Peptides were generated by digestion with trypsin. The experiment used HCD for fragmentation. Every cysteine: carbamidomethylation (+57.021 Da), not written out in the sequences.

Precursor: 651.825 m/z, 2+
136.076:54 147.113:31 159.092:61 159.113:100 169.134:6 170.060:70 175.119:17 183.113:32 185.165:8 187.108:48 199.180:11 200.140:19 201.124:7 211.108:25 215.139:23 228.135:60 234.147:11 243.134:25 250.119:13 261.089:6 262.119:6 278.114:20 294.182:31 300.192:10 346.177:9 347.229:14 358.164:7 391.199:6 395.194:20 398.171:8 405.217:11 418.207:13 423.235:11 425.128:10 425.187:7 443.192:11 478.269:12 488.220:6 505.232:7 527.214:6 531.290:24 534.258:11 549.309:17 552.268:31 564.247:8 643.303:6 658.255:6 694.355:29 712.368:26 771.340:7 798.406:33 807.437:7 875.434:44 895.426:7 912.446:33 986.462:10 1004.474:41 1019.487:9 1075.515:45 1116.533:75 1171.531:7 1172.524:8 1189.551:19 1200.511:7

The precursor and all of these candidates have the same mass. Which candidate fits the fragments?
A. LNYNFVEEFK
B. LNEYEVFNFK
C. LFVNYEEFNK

A (LNYNFVEEFK). Matched b and y ions by option: 9 for A, 6 for B and 3 for C.

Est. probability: 99%
Identified fragments: 136.076 (imm Y), 147.113 (y1), 200.140 (a2), 211.108 (b2-NH3), 228.135 (b2), 294.182 (y2), 358.164 (internal VEE), 391.199 (b3), 405.217 (y3-H2O), 488.220 (b4-NH3), 505.232 (internal FVEE), 534.258 (y4-H2O), 552.268 (y4), 798.406 (y6), 895.426 (y7-NH3), 912.446 (y7), 1075.515 (y8), 1172.524 (y9-NH3), 1189.551 (y9)
Probably mixed in: SVIEYYAMLSK/2 at m/z 652.34, with 187.108 (b2), 234.147 (y2), 300.192 (b3), 347.229 (y3), 478.269 (y4), 549.309 (y5), 712.368 (y6), 875.434 (y7), 1004.474 (y8)